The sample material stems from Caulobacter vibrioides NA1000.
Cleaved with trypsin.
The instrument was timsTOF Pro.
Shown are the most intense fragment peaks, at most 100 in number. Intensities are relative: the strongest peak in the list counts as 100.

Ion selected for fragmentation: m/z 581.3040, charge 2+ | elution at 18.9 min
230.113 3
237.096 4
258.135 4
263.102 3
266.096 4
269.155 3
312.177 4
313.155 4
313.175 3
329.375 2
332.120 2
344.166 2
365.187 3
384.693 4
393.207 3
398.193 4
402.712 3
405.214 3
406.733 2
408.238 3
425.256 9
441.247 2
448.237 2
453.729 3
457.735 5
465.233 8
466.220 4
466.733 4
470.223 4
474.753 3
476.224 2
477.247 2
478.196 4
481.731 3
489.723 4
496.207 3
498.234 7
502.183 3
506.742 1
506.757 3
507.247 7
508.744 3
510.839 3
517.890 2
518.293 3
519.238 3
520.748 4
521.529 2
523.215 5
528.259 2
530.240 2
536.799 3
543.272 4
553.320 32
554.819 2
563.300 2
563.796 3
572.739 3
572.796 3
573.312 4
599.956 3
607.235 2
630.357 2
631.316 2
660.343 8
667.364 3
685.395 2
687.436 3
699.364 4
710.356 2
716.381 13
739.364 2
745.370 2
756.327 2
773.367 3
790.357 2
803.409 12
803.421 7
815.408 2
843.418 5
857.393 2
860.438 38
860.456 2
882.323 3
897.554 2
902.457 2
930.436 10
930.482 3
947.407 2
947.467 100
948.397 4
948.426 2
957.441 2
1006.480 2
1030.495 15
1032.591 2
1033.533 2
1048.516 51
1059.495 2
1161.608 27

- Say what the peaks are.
  312.177	y2
425.256	y3
553.320	y4
716.381	y5
803.421	y6
860.438	y7
947.467	y8
1048.516	y9
408.238	y3-NH3
393.207	y6-H2O++
843.418	y7-NH3
930.436	y8-NH3
465.233	y8-H2O++
1030.495	y9-H2O
572.796	parent-NH3++
405.214	int YQL

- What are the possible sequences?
  1. LTSGSYQLHR, almost certain

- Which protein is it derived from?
  Hybrid CAP effector domain/patatin phospholipase protein (CCNA_02253, A0A0H3C8L6), residues 409 to 418.

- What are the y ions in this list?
  y2, y3, y4, y5, y6, y7, y8 and y9.

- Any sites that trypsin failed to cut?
  No missed cleavages.

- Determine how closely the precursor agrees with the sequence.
  Calculated m/z 581.3042 implies an error of -0.3 ppm.